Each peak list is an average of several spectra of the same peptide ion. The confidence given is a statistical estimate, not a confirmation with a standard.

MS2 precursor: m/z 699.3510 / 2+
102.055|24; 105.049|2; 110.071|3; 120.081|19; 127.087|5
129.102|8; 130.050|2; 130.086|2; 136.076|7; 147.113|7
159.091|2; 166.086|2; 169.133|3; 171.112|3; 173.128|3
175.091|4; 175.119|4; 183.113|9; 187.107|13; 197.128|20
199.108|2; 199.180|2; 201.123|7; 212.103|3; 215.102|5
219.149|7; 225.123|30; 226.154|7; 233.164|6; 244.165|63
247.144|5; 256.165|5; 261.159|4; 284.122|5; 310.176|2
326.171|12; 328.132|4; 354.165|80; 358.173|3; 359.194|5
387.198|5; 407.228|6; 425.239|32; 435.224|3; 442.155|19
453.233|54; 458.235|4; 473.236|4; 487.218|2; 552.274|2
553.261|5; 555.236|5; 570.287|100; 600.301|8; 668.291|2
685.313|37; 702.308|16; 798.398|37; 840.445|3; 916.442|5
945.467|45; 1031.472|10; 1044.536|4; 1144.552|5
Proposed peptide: Q(-17.03)LEVFLDPNDPK (confidence 0.99)
Mods: cyclisation to pyroglutamate on Q1 | Elemental formula: C64H96N14O21 | Calculated monoisotopic mass: 1396.6874 Da | Intensity explained: 80% | Order not fixed by the main ion series: Q1-L2
Peaks accounted for: imm E = 102.055, imm F = 120.081, y1-H2O = 129.102, y1-NH3 = 130.086, y1 = 147.113, a2 = 197.128, internal-PN = 212.103, internal-VF-CO = 219.149, b2 = 225.123, y2-H2O = 226.154, internal-FL-CO = 233.164, y2 = 244.165, internal-VF = 247.144, internal-FL = 261.159, a3 = 326.171, b3 = 354.165, y3 = 359.194, a4 = 425.239, b4-H2O = 435.224, internal-DPND = 442.155, b4 = 453.233, y4 = 473.236, y5-H2O = 552.274, y5-NH3 = 553.261, y5 = 570.287, b5 = 600.301, y6-NH3 = 668.291, y6 = 685.313, y7 = 798.398, y8 = 945.467, y9 = 1044.536

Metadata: Organism: Escherichia coli. Fragmented using HCD.